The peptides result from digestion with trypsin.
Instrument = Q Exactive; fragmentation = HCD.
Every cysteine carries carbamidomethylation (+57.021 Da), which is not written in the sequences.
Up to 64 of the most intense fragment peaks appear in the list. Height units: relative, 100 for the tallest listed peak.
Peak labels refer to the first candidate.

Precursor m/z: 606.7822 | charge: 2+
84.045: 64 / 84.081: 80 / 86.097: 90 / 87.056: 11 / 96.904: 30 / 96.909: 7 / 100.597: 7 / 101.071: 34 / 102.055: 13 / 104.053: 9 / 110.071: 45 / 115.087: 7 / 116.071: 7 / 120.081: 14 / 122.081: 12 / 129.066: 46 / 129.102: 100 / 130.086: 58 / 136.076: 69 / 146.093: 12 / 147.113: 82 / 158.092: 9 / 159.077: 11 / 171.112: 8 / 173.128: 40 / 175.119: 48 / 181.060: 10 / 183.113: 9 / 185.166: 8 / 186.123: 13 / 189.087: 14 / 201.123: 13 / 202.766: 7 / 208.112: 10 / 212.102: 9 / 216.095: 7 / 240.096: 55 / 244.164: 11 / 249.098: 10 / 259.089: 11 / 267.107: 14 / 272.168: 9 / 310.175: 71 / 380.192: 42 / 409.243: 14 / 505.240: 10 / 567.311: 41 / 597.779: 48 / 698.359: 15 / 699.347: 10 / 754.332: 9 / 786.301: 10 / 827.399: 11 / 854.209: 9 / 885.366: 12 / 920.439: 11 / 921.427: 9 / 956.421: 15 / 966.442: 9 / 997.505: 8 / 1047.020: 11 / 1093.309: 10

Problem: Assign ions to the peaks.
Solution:
ion	m/z
y1 +K	147.113
y2 +Y	310.175
y3 +V	409.243
y5 +SA	567.311
y6 +M	698.359
y7 +E	827.399
y8 +E	956.421
y1-H2O	129.102
y1-NH3	130.086
b2-NH3	240.096
b7-H2O	786.301
b8-H2O	885.366
a1	101.071
parent-H2O^2+	597.779
immonium E-H2O	84.045
immonium K-NH3	84.081
immonium E	102.055
immonium M	104.053
immonium Y	136.076

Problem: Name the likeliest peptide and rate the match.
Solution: QQEEMSAVYK
Est. probability: 0.99

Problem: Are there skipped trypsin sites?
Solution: There are none.

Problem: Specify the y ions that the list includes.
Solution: y1, y2, y3, y5, y6, y7 and y8.

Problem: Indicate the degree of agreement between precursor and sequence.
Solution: With a calculated m/z of 606.7819, the error comes to +0.5 ppm.